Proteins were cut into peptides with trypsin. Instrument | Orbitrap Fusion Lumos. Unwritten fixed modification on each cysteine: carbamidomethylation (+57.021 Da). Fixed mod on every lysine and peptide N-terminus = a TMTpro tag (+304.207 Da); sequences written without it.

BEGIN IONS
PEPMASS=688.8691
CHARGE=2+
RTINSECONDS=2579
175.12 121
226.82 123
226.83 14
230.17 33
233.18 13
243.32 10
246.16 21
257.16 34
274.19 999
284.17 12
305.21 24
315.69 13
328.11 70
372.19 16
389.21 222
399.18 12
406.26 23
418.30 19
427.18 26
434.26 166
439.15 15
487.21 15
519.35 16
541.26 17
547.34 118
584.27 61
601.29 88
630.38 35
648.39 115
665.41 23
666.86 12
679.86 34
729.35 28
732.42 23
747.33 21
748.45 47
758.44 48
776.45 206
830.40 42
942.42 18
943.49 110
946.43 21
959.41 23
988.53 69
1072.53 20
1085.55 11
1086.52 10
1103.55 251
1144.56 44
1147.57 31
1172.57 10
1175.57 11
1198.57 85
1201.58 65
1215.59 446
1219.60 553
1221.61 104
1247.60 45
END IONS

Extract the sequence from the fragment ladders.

Precursor m/z 688.8691 at 2+ works out to 1375.724 Da neutral mass.

We read the y series from the C-terminus, starting from water plus a proton (19.018):
y1 175.12: +156.10 = R
y2 274.19: +99.07 = V
y3 389.21: +115.02 = D
y5 601.29: +212.08 = a gap consistent with D + P
y6 729.35: +128.06 = Q
y7 830.40: +101.05 = T
y8 943.49: +113.09 = L/I
Mass difference, last y ion to MH+: 433.24 = E with the terminal +304.21

b series, read from the N-terminus, starting from a proton (1.007):
b1 434.26: +433.25 = E with the terminal +304.21
b2 547.34: +113.08 = L/I
b3 648.39: +101.05 = T
b4 776.45: +128.06 = Q
b6 988.53: +212.08 = a gap consistent with D + P
b7 1103.55: +115.02 = D
MH+ minus water minus the last b ion: 255.17 = a gap consistent with R + V

So far the sequence reads ELTQ{212.08}DVR, with masses in place of the unread parts. L is written for L/I.

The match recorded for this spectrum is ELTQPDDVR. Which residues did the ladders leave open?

212.08 = PD (calculated 212.080)
Whole peptide: calculated 1375.727 Da, measured 1375.724.

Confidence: firm
Assigned peaks: y2 = 274.19, b7 = 1103.55, y3 = 389.21, b4 = 776.45, b1 = 434.26, y1 = 175.12, b2 = 547.34, b3 = 648.39, y8 = 943.49, y5 = 601.29, int(PDD) = 328.11, b6 = 988.53, y5-NH3 = 584.27, b4-H2O = 758.44, a4 = 748.45, y7 = 830.40, b3-H2O = 630.38, y2-NH3 = 257.16, parent-H2O++ = 679.86, y6 = 729.35, int(PDDV) = 427.18, intact tag = 305.21, a1 = 406.26, a2 = 519.35, y3-NH3 = 372.19, y4-NH3 = 487.21, b7-H2O = 1085.55, b7-NH3 = 1086.52